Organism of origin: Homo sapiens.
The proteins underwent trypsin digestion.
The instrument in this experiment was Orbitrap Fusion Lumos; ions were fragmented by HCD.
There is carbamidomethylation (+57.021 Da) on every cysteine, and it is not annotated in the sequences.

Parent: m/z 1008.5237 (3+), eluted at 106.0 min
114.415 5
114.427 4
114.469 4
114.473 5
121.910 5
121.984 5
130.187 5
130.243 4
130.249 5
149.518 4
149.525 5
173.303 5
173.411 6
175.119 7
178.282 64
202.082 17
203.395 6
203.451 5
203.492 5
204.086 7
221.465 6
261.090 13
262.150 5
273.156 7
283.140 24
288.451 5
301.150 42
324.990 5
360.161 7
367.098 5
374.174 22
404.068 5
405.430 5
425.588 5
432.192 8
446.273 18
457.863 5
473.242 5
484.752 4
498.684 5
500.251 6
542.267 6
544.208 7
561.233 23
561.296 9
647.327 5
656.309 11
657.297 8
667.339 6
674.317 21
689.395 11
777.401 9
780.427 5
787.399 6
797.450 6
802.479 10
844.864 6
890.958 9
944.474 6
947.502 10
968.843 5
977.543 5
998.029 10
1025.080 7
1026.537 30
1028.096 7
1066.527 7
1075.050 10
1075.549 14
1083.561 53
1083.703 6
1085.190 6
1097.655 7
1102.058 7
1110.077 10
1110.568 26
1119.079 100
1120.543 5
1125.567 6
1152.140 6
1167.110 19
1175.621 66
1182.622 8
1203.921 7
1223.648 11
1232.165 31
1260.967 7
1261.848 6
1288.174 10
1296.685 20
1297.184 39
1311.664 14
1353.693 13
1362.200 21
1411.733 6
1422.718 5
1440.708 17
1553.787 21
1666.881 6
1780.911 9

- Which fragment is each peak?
  y1 175.12, y2 262.15, y4 446.27, y5 561.30, y6 689.40, y7 802.48, y10 1182.62, y11 1311.66, y12 1440.71, y13 1553.79, y13²⁺ 777.40, y14 1666.88, y15 1780.91, y15²⁺ 890.96, y16²⁺ 947.50, y17²⁺ 998.03, y18²⁺ 1026.54, y19²⁺ 1083.56, y20²⁺ 1119.08, y21²⁺ 1175.62, y22²⁺ 1232.17, y23²⁺ 1296.69, y24²⁺ 1362.20, y25²⁺ 1411.73, b2 202.08, b3 301.15, b4 432.19, b5 561.23, b6 674.32, b7 787.40, y11-H2O²⁺ 647.33, y19-NH3²⁺ 1075.05, y20-H2O²⁺ 1110.08, y20-NH3²⁺ 1110.57, y21-NH3²⁺ 1167.11, y22-NH3²⁺ 1223.65, y23-NH3²⁺ 1288.17, y24-NH3²⁺ 1353.69, b3-H2O 283.14, b5-NH3 544.21, b6-H2O 656.31, b6-NH3 657.30, a3 273.16, int(ME) 261.09, int(VME) 360.16, int(MEL) 374.17, int(VMEL) 473.24, y19-NH3²⁺ iso1 1075.55, y23²⁺ iso1 1297.18

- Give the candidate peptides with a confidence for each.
  NSVMELIANGTLNILEEENHIKDALSR, almost certain

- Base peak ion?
  The peak at m/z 1119.079 belongs to y20²⁺, i.e. the last 20 residues (ANGTLNILEEENHIKDALSR), charge 2+.

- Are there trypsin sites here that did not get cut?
  1 altogether: after K22.

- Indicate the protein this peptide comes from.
  Exportin-5 (XPO5, Q9HAV4), residues 92 to 118.

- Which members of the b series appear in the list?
  b2, b3, b4, b5, b6 and b7.